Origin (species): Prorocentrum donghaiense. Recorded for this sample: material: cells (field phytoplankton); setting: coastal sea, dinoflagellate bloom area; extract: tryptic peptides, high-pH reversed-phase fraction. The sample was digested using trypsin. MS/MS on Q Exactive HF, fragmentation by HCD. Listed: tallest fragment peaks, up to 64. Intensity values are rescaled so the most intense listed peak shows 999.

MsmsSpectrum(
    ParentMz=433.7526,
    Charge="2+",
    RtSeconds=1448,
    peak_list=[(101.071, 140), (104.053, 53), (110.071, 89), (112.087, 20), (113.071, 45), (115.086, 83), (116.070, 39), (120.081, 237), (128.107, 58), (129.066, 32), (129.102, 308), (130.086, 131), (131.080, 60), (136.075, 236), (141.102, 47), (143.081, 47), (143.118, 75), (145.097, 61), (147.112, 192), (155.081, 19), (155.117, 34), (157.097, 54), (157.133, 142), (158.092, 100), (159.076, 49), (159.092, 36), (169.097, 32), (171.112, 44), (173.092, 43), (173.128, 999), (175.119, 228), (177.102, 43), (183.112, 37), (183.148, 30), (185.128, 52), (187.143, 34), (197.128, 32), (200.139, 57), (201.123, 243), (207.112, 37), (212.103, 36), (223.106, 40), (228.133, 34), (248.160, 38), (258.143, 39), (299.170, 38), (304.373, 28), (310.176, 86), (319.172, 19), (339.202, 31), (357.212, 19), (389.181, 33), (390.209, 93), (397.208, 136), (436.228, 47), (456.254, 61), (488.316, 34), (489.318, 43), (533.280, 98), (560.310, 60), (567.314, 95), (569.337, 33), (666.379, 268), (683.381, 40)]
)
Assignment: TVVGISYK 99%
Mods: none
Calculated monoisotopic mass: 865.4909 Da
Explained intensity: 52%
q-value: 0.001
Precursor neutral mass: 865.491 Da
Annotated peaks: 129.102 -> y1-H2O, 130.086 -> y1-NH3, 136.075 -> immonium Y, 143.118 -> internal-GI-CO, 147.112 -> y1, 157.097 -> internal-VG, 171.112 -> internal-GI, 173.128 -> a2, 183.112 -> b2-H2O, 201.123 -> b2, 258.143 -> internal-GIS, 310.176 -> y2, 339.202 -> b4-H2O, 357.212 -> b4, 397.208 -> y3, 567.314 -> y5, 666.379 -> y6